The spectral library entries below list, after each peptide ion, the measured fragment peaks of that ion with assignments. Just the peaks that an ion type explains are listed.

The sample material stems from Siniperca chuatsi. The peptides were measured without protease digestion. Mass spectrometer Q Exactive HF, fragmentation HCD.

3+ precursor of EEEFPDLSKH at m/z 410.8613
picco 102.06 int. 35 = a1,
picco 110.07 int. 33 = immonium H,
picco 120.08 int. 86 = immonium F,
picco 156.08 int. 90 = y1,
picco 185.09 int. 11 = internal-PD-CO,
picco 201.12 int. 14 = internal-LS,
picco 213.09 int. 62 = internal-PD,
picco 216.13 int. 17 = internal-SK,
picco 241.08 int. 43 = b2-H2O,
picco 242.65 int. 7 = y4++,
picco 249.12 int. 30 = internal-EF-CO,
picco 277.12 int. 6 = internal-EF,
picco 284.17 int. 6 = y2,
picco 300.16 int. 5 = y5++,
picco 326.17 int. 13 = internal-PDL,
picco 339.68 int. 9 = y6-H2O++,
picco 348.69 int. 100 = y6++,
picco 370.13 int. 5 = b3-H2O,
picco 371.20 int. 15 = y3,
picco 413.20 int. 10 = internal-PDLS,
picco 422.22 int. 12 = y7++,
picco 477.74 int. 5 = y8-H2O++,
picco 484.29 int. 13 = y4,
picco 541.30 int. 12 = internal-PDLSK,
picco 599.31 int. 26 = y5,
picco 696.37 int. 22 = y6
P(correct): 99%